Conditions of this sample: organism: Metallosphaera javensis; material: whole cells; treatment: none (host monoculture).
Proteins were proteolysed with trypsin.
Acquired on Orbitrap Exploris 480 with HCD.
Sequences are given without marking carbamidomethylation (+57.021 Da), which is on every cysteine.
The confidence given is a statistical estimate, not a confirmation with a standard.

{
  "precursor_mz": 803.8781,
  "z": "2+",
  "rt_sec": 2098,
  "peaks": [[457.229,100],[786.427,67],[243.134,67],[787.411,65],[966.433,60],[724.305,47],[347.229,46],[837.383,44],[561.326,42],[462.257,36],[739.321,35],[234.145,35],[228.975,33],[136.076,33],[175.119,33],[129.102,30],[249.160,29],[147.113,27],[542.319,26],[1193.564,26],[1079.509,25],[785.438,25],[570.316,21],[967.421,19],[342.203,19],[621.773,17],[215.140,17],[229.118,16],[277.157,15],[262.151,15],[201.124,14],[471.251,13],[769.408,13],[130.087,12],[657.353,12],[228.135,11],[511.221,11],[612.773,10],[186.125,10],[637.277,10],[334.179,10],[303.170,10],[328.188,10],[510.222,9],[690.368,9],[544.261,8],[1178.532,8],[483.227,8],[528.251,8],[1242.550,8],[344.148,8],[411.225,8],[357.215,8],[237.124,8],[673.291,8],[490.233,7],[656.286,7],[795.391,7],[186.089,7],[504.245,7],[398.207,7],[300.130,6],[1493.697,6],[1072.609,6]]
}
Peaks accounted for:
* 966.433 = y8
* 724.305 = y6
* 837.383 = y7
* 175.119 = y1
* 1193.564 = y10
* 1079.509 = y9
* 229.118 = b2
* 262.151 = y2
* 201.124 = a2
* 511.221 = b5-NH3
* 637.277 = y5
* 510.222 = b5-H2O
* 528.251 = b5
* 300.130 = int GQN
Peptide: LDGQNLELSCTNSR
Match confidence: 0.99
Lower-ranked matches: none
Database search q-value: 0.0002 | Residues the ladder does not order: L1-D2, G3-Q4, C10-N12